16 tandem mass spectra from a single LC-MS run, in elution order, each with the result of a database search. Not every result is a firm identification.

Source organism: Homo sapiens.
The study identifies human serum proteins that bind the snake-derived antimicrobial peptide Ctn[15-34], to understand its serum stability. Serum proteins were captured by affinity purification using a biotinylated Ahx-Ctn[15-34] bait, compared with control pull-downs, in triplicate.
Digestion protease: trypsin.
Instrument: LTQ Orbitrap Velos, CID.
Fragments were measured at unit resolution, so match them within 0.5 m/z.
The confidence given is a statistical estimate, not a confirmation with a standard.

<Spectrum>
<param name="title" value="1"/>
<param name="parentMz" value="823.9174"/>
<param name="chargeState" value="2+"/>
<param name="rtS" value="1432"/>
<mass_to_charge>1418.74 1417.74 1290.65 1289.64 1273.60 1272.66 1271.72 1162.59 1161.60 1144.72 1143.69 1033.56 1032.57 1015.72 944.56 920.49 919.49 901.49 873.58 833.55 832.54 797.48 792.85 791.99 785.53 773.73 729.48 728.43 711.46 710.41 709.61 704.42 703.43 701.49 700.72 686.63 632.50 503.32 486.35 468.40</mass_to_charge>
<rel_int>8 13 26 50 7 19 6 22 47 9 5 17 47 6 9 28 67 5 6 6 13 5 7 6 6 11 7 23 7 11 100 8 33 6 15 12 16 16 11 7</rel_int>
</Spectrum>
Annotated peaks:
503.32: y4
632.50: y5 +E
703.43: y6 +A
832.54: y7 +E
919.49: y8 +S
1032.57: y9 +L
1161.60: y10 +E
1289.64: y11 +Q
1417.74: y12 +K
709.61: y12 2+
773.73: y13 2+ +K
486.35: b4
728.43: b6 +EL
944.56: b8 +SE
1015.72: b9 +A
1144.72: b10 +E
1272.66: b11 +Q
901.49: y8-H2O
1143.69: y10-H2O
1271.72: y11-H2O
468.40: b4-H2O
797.48: b7-H2O
704.42: y6 isotope
729.48: b6 isotope
833.55: y7 isotope
920.49: y8 isotope
1033.56: y9 isotope
1162.59: y10 isotope
1273.60: b11 isotope
1290.65: y11 isotope
1418.74: y12 isotope
Peptide call: TKKQELSEAEQAT(fo)R
Confidence: highly likely, 85%
Modifications: formylation on T13
Bond coverage: 11 of 13
Protein match: Complement C3 (C3, P01024)

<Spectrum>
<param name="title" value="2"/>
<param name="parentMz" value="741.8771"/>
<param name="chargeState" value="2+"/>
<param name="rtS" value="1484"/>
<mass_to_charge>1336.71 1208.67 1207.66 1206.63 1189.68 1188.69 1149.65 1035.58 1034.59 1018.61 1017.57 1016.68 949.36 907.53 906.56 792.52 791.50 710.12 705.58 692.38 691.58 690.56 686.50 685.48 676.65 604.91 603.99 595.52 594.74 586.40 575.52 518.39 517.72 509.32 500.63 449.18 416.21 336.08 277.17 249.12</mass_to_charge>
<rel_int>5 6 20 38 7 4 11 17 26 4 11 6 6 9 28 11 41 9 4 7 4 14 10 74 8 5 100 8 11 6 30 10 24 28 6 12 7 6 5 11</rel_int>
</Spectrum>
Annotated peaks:
690.56: y6
791.50: y7 +T
906.56: y8 +D
1034.59: y9 +Q
517.72: y9 2+
1149.65: y10 +N(deam)
575.52: y10 2+
1206.63: y11 +G
603.99: y11 2+
685.48: y12 2+ +Y
277.17: b2 +IY
449.18: b4 +GN(deam)
692.38: b6 +QD
1336.71: b12
586.40: y5-NH3
1016.68: y9-H2O
1017.57: y9-NH3
1188.69: y11-H2O
1189.68: y11-NH3
949.36: b9-H2O
249.12: a2
691.58: y6 isotope
792.52: y7 isotope
907.53: y8 isotope
1018.61: y9-NH3 isotope
1035.58: y9 isotope
1207.66: y11 isotope
Peptide call: IYGN(deam)QDTSSQLKK
Confidence: almost certain, 98%
Modifications: deamidation on N4
Bond coverage: 8 of 12
Protein match: Inter-alpha-trypsin inhibitor heavy chain H2 (ITIH2, P19823)

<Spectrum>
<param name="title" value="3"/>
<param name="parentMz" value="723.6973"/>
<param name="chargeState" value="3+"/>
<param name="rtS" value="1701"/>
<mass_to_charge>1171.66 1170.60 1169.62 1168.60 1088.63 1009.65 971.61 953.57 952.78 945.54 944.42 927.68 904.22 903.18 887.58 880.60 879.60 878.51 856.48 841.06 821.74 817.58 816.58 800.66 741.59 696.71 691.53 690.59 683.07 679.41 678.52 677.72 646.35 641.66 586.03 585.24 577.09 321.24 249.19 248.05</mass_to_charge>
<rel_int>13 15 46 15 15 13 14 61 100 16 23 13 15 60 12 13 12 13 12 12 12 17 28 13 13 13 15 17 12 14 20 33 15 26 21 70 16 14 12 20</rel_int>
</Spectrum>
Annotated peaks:
248.05: y2 +TK
646.35: y6
816.58: y8 +GL
944.42: y9 +Q
821.74: y15 2+
903.18: y16 2+ +Y
952.78: y17 2+ +V
1088.63: b9
677.72: b11 2+ +HQ
641.66: y12 2+ or b17 3+
817.58: y8 isotope
945.54: y9 isotope
Peptide call: HKVYAC(cam)EVTHQGLS(fo)SPVTK
Confidence: about even, 40%
Also possible: HKVYAC(cam)EVTHQGLSS(fo)PVTK, about even, 40%; HKVYAC(cam)EVTHQGLSSPVT(fo)K, less likely, 5%
The doubt is over which residue is modified.

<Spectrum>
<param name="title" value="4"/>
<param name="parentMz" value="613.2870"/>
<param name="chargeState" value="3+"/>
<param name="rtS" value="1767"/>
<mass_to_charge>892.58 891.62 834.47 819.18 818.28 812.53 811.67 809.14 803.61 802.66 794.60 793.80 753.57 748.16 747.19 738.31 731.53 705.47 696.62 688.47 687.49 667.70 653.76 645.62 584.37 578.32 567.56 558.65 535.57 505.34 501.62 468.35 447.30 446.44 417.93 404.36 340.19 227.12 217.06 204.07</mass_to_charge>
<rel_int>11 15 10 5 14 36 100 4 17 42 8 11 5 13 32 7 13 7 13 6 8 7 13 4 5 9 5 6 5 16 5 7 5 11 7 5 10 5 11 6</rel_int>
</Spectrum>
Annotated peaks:
204.07: y2 +GK
404.36: y4 +AE
505.34: y5 +T
834.47: y8 +FT(-h2o)V
417.93: y8 2+
891.62: y9 +G
446.44: y9 2+
696.62: y13 2+
747.19: y14 2+ +T
811.67: y15 2+ +E
217.06: b2 +SE
753.57: b14 2+
802.66: y15-H2O 2+
818.28: b7 or b15 2+
892.58: y9 isotope
Peptide call: SEETKENEGFT(-h2o)VTAEGK
Confidence: more likely than not, 70%
Also possible: SEETKENE(-h2o)GFTVTAEGK, less likely, 5%
The doubt is over which residue is modified.

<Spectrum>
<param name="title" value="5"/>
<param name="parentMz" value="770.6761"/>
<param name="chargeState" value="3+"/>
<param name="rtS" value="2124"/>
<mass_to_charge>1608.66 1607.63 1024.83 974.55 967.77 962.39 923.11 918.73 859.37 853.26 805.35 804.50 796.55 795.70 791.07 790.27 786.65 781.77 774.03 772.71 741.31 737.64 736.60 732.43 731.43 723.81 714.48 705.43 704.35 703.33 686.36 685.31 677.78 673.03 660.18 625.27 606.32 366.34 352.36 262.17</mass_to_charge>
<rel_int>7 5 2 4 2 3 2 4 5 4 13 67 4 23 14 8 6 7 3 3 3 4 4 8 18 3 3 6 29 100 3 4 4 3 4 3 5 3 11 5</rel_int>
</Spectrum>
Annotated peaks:
262.17: y2 +SR
606.32: y6
703.33: y7 +P
352.36: y7 2+
859.37: y9 +GV
974.55: y10 +S(fo)
962.39: b7
625.27: b10 2+ +AES
1607.63: b14
804.50: b14 2+
1024.83: b19 2+
685.31: y7-H2O
795.70: b14-H2O 2+ or b14-NH3 2+
704.35: y7 isotope
Peptide call: KYTYNYEAESSS(fo)GVPGTADSR
Confidence: less likely, 30%
Also possible: KYTYNYEAESS(fo)SGVPGTADSR, less likely, 5%
The doubt is over which residue is modified.

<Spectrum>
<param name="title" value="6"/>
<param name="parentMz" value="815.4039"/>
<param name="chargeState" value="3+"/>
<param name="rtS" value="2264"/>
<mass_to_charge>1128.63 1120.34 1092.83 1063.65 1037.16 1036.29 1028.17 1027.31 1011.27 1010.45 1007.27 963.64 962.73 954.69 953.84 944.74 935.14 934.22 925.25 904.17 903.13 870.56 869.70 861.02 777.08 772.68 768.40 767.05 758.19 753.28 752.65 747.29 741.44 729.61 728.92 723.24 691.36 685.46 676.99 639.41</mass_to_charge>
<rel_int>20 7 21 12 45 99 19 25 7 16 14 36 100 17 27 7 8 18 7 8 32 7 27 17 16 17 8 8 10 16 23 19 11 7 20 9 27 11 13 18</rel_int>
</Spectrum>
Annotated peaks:
639.41: y6
676.99: y12 2+
741.44: y13 2+ +E
869.70: y16 2+ +GKA
934.22: y17 2+ +E
962.73: y18 2+ +G
1036.29: y19 2+ +F
691.36: y19 3+
1092.83: y20 2+ +L
728.92: y20 3+
752.65: y21 3+ +A
903.13: b17 2+
1007.27: b19 2+ +AH
1063.65: b20 2+ +L
777.08: y14 2+ or b15 2+
Peptide call: GMALFGEGKAEFTGRHDAHLNGK selected as M+1
Confidence: almost certain, 98%
Modifications: none
Bond coverage: 11 of 22
Protein match: Apolipoprotein B-100 (APOB, P04114)

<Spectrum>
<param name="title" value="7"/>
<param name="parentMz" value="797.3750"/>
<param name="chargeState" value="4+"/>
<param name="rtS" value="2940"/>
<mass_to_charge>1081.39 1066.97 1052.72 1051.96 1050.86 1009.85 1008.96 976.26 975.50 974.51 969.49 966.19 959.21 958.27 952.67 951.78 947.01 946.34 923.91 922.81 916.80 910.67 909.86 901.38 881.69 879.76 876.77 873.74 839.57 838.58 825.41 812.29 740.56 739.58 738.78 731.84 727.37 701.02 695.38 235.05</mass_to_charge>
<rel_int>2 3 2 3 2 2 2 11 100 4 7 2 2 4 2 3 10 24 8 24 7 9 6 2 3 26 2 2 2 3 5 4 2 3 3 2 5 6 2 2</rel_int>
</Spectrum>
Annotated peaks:
876.77: y15 2+
958.27: y16 2+ +Y
1050.86: y18 2+ +GK
879.76: y22 3+
946.34: y24 3+ +AE
975.50: y25 3+ +S
235.05: a2
Peptide call: DFSAEYEEDGKYEGLQEWEGKAHLNIK selected as M+1
Confidence: highly likely, 90%
Also possible: DFSAEYEEDGKYEGLQEWEGKAHLN(deam)IK, less likely, 5%
The 1 Da shift has two readings: isotope or deamidation.
Modifications: none
Bond coverage: 6 of 26
Protein match: Apolipoprotein B-100 (APOB, P04114)

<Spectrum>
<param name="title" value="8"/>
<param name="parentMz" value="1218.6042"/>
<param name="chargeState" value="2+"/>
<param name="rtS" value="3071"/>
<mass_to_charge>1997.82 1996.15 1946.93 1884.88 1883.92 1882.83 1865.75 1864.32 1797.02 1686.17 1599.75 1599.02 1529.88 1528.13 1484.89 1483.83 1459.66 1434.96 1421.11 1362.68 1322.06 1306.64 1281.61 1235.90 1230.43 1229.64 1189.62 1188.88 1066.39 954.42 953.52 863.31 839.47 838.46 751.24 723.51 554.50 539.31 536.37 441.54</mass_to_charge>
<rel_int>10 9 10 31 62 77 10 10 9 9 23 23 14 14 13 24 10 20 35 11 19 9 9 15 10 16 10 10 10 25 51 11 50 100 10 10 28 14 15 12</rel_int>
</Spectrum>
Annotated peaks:
751.24: y5
838.46: y6 +S
953.52: y7 +N(deam)
1066.39: y8 +L
1229.64: y9 +Y
1529.88: y12 +AND
1882.83: y15 +PQQ
1996.15: y16 +L
441.54: b5
554.50: b6 +L
1483.83: b14
1599.02: b15 +N(deam)
1686.17: b16 +S
1946.93: b18 +FN
1865.75: y15-NH3
536.37: b6-H2O
1189.62: b12-H2O
839.47: y6 isotope
954.42: y7 isotope
1484.89: b14 isotope
1883.92: y15 isotope
Peptide call: AALGKLPQQANDYLN(deam)SFNWER
Confidence: highly likely, 90%
Modifications: deamidation on N15
Bond coverage: 9 of 20
Protein match: Apolipoprotein B-100 (APOB, P04114)

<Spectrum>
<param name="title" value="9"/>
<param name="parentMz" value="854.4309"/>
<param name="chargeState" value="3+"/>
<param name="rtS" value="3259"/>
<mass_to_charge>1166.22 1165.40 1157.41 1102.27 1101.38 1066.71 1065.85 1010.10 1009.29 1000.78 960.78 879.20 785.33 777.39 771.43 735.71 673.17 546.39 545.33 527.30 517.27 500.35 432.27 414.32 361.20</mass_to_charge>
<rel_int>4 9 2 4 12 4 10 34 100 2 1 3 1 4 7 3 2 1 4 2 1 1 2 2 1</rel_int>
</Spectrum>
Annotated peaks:
1000.78: y8
735.71: y13 2+
879.20: y16 2+ +STV
1009.29: y18 2+ +PY
1065.85: y19 2+ +L
1101.38: y20 2+ +A
1165.40: y21 2+ +Q
361.20: b3 +TMQ
432.27: b4 +A
545.33: b5 +L
527.30: b5-H2O
546.39: b5 isotope
Peptide call: TMQALPYSTVGN(-nh3)SNNYLHLSVLR
Confidence: less likely, 15%
Also possible: TMQALPYSTVGNSN(-nh3)NYLHLSVLR, less likely, 10%; TMQALPYSTVGNSNN(-nh3)YLHLSVLR, less likely, 10%
The doubt is over which residue is modified.

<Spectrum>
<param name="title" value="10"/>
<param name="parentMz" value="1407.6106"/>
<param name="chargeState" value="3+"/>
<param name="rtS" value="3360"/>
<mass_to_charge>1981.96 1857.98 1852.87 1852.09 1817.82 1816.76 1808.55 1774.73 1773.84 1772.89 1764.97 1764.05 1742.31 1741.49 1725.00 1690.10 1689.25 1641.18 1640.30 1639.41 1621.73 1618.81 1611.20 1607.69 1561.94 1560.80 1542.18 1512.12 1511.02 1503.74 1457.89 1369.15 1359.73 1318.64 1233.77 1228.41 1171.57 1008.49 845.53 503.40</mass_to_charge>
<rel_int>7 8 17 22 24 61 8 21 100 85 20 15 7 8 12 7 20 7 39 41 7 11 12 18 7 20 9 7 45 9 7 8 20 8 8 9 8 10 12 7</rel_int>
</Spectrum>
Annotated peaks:
845.53: y8
1008.49: y9 +Y
1171.57: y10 +Y
1318.64: y11 +F
1511.02: y25 2+
1560.80: y26 2+ +V
1611.20: y27 2+ +T
1639.41: y28 2+ +G
1689.25: y29 2+ +V
1725.00: y30 2+ +A
1772.89: y31 2+ +P
1816.76: y32 2+ +S
1852.09: y33 2+ +A
1764.97: b19
1621.73: a18
1228.41: b25-H2O 2+ or y20 2+
Peptide call: GISTSAASPAVGTVGM(ox)DMDEDDDFSKWN(deam)FYYSPQSSPDK selected as M+1
Confidence: highly likely, 90%
Modifications: oxidation on M16 and deamidation on N28
Bond coverage: 14 of 38
Protein match: Apolipoprotein B-100 (APOB, P04114)

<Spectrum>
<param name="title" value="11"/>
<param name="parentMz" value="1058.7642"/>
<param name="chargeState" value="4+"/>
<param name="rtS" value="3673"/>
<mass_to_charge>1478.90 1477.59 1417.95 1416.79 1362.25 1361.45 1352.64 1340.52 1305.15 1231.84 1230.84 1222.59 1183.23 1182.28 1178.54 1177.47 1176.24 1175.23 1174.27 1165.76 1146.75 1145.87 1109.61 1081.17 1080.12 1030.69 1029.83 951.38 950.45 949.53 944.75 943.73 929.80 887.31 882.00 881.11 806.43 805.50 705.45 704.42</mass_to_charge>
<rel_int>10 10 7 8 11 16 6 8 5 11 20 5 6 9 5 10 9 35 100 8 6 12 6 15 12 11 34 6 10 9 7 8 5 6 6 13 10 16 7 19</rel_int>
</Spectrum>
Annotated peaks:
949.53: y7
1177.47: y9 +LD
1340.52: y10 +Y
1477.59: y11 +H
881.11: y14 2+ +IAV
1029.83: y17 2+ +PTV
1080.12: y18 2+ +T
1145.87: y19 2+ +M
1174.27: y20 2+ +G
1230.84: y21 2+ +I
1361.45: y23 2+ +NM(ox)
950.45: y24 3+ +Q
704.42: b6
805.50: b7 +T
705.45: b6 isotope
806.43: b7 isotope
1178.54: y9 isotope
Peptide call: LKHLIVTPSGC(triox)GEQNM(ox)IGMTPTVIAVHYLDETEQWEK
Confidence: less likely, 30%

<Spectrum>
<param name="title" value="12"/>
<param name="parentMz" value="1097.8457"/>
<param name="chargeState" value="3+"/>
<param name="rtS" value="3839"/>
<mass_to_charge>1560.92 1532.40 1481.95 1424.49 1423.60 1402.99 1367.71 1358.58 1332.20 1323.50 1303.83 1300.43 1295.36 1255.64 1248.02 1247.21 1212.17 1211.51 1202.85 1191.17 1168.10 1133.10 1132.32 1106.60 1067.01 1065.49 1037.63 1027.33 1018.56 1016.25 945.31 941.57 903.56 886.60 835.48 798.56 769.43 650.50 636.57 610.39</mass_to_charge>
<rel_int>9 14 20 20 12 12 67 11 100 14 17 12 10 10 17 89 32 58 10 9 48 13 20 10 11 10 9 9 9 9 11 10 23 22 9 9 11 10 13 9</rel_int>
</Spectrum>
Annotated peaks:
769.43: y6
1106.60: y9 +SLH
1423.60: y12 +N(deam)SD
945.31: y16 2+
1018.56: y17 2+ +M(ox)
1168.10: y20 2+ +AID
1211.51: y21 2+ +S
1247.21: y22 2+ +A
1303.83: y23 2+ +L
1332.20: y24 2+ +G
1367.71: y25 2+ +A
1424.49: y26 2+ +I
1481.95: y27 2+ +D
1532.40: y28 2+ +T
798.56: b8
1255.64: b13
1067.01: y18-H2O 2+
610.39: b6-H2O
Peptide call: LNTDIAGLASAIDM(ox)STNYN(deam)SDSLHFSNVFR selected as M+1
Confidence: more likely than not, 65%
Also possible: LNTDIAGLASAIDM(ox)STN(deam)YNSDSLHFSNVFR selected as M+1, less likely, 20%
Protein match: Apolipoprotein B-100 (APOB, P04114)

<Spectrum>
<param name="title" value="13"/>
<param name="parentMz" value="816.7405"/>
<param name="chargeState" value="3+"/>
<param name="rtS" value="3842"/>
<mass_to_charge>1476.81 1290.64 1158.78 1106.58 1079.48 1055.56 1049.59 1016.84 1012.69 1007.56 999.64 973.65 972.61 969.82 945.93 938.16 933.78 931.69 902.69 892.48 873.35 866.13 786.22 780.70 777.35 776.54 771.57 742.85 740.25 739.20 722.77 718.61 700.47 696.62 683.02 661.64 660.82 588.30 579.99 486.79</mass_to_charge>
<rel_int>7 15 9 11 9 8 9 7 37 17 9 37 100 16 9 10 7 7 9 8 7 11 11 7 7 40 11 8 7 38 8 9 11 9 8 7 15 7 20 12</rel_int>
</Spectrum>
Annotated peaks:
776.54: y6
972.61: y8 +PV
1158.78: y9 +W
579.99: y9 2+
866.13: y14 2+
1049.59: b9
1290.64: b11 +LQ
1476.81: b12 +W
739.20: b12 2+
999.64: b17 2+
588.30: b5-NH3
892.48: a8
700.47: y11 2+ or b6-H2O
777.35: y6 isotope
973.65: y8 isotope
Peptide call: TIDQM(ox)LN(deam)SELQWPVPDIYLR
Confidence: about even, 60%
Also possible: TIDQ(deam)M(ox)LNSELQWPVPDIYLR, less likely, 15%; TIDQM(ox)LNSELQ(deam)WPVPDIYLR, less likely, 10%
The doubt is over which residue is modified.
Protein match: Apolipoprotein B-100 (APOB, P04114)

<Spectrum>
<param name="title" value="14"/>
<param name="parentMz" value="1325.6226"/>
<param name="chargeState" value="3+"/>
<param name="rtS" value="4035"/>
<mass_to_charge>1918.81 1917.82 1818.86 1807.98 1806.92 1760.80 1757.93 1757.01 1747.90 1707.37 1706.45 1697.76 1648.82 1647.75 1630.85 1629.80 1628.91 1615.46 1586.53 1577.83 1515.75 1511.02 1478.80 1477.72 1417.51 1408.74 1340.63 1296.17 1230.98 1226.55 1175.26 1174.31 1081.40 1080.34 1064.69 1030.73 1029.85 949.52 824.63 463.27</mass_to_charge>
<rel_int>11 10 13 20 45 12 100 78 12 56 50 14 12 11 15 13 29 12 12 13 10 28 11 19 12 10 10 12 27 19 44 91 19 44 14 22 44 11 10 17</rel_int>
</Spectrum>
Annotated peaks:
949.52: y7
1064.69: y8 +D
1340.63: y10 +YL
1477.72: y11 +H
1647.75: y13 +AV
824.63: y13 2+
1760.80: y14 +I
1029.85: y17 2+ +PTV
1080.34: y18 2+ +T
1174.31: y20 2+ +GM
1230.98: y21 2+ +I
1296.17: y22 2+ +M
1417.51: y24 2+ +QN
1706.45: y30 2+
1757.01: y31 2+ +T
463.27: b4
1515.75: b14
1917.82: b18
1630.85: y13-NH3
1747.90: y31-H2O 2+
1628.91: b15 or b30 2+
1478.80: y11 isotope
1648.82: y13 isotope
1918.81: b18 isotope
Peptide call: HLIVTPSGC(triox)GEQNMIGMTPTVIAVHYLDETEQWEK
Confidence: less likely, 35%

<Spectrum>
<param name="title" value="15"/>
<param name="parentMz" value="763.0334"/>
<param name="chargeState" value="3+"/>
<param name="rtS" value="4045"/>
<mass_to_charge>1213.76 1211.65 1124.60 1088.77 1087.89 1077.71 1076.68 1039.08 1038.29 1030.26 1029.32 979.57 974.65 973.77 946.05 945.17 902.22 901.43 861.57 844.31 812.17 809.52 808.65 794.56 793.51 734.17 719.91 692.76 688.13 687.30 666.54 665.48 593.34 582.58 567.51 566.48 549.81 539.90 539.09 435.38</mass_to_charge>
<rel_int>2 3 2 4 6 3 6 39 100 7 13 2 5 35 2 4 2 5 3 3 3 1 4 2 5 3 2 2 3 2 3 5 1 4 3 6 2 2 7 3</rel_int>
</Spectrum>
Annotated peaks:
435.38: y3 +LFR
566.48: y4 +M
665.48: y5 +V
793.51: y6 +Q
979.57: y7 +W
1076.68: y8 +P
582.58: y9 2+ +S
808.65: y13 2+
901.43: y15 2+ +DA
945.17: y16 2+ +S
973.77: y17 2+ +G
1038.29: y18 2+ +E
1124.60: b11
1211.65: b12 +S
812.17: b15 2+ +PWQ
861.57: b16 2+ +V
1029.32: y18-H2O 2+
567.51: y4 isotope
794.56: y6 isotope
1077.71: y8 isotope
Peptide call: IVEGSDAEIGMSPWQVMLFR and a sodium ion in place of a proton (+21.982 Da), position not fixed by the fragments
Confidence: highly likely, 90%
Protein match: Prothrombin (F2, P00734)

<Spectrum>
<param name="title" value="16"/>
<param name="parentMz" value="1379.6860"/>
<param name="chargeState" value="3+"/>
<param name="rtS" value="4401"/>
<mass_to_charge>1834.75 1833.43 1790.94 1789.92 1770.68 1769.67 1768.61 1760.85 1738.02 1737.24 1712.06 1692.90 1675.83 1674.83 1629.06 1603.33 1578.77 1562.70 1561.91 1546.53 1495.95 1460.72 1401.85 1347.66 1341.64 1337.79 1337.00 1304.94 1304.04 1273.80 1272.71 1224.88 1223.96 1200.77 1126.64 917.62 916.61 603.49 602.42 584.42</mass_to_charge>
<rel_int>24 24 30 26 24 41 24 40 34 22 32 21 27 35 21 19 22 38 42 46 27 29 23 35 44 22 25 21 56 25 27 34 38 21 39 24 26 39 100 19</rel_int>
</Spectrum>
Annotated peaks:
602.42: y6
916.61: y9 +NSL
1790.94: y16
1223.96: y22 2+
1460.72: y26 2+
1495.95: y27 2+ +A
1546.53: y28 2+ +T
1769.67: y32 2+
1833.43: y33 2+ +K
1304.04: y35 3+ +NE
1561.91: b27 2+
1768.61: b31 2+
584.42: y6-H2O
1126.64: y11-H2O
1347.66: b12-H2O
1712.06: y31 2+ or b30 2+
603.49: y6 isotope
Peptide call: NNNEKDM(ox)ALTAFVLISLQEAKDIC(cam)EEQ(deam)VNSLPGSITK
Confidence: less likely, 35%
Also possible: NNNEKDM(ox)ALTAFVLISLQ(deam)EAKDIC(cam)EEQVNSLPGSITK, less likely, 25%; NNNEKDM(ox)ALTAFVLISLQEAKDIC(cam)EEQVN(deam)SLPGSITK, less likely, 20%
The doubt is over which residue is modified.